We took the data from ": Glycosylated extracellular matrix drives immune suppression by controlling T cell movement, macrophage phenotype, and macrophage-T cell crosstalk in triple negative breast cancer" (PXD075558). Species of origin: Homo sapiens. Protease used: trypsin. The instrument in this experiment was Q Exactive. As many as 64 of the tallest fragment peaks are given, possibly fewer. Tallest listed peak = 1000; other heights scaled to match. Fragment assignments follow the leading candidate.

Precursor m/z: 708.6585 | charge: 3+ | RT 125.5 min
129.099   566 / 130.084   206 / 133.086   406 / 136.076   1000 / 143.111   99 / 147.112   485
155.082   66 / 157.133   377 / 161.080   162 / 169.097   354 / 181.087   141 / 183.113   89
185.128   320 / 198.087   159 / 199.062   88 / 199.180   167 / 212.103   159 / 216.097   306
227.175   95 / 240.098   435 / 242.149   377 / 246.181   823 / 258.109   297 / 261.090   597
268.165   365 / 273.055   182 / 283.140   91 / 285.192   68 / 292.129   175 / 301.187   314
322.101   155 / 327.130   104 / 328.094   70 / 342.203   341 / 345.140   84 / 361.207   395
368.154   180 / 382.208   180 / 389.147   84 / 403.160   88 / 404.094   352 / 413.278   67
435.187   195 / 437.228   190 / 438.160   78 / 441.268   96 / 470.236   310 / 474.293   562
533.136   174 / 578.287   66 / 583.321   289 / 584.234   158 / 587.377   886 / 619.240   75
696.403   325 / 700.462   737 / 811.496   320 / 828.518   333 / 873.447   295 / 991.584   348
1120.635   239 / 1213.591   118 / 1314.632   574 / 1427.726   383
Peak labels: 147.11 -> y1 +K, 246.18 -> y2 +V, 361.21 -> y3 +D, 474.29 -> y4 +L, 587.38 -> y5 +L, 700.46 -> y6 +I, 828.52 -> y7 +Q, 991.58 -> y8 +Y, 1120.64 -> y9 +E, 273.06 -> b2 +C[Pyro-carbamidomethyl]E, 404.09 -> b3 +M, 533.14 -> b4 +E, 130.08 -> y1-NH3, 811.50 -> y7-NH3, 327.13 -> internal SQE-H2O, 342.20 -> internal LLD, 345.14 -> internal SQE, 389.15 -> internal MEQ, 441.27 -> internal LLDV, 136.08 -> imm. Y
Leading candidate: C[Pyro-carbamidomethyl]EMEQQSQEYQILLDVK (confidence 0.75)
Observed mass: 2122.954 Da